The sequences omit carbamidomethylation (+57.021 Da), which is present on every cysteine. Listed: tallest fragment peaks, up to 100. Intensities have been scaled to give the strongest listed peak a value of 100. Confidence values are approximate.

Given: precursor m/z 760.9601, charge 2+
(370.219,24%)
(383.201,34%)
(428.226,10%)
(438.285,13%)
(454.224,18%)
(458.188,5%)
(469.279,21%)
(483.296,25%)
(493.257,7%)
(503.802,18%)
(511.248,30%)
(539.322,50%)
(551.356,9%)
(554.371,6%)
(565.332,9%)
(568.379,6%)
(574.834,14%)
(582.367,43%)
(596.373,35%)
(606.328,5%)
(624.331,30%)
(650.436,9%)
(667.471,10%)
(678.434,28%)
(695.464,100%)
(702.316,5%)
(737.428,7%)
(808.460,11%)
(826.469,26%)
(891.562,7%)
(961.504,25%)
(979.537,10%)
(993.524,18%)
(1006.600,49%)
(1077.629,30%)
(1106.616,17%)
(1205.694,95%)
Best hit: LLAGQLVPVDAAGLAL (fairly confident, 90%)
Chemical formula: C70H121N17O20
Calculated monoisotopic mass: 1519.8974 Da
Error: +5.4 ppm
Share of listed intensity explained: 32%
Bond coverage: 7 of 15
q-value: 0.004
Residues the ladder does not order: L1-Q5, P8-V9, A12-G13, L14-L16
Assigned peaks: 483.30 -> b5, 596.37 -> b6, 808.46 -> y9-18, 826.47 -> y9, 891.56 -> b9, 1006.60 -> b10, 1077.63 -> b11, 1205.69 -> b13

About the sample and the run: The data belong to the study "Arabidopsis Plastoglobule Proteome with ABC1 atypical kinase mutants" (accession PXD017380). The sample under study is from Arabidopsis thaliana. The protein sample was treated with trypsin for digestion. These spectra were measured on Q Exactive.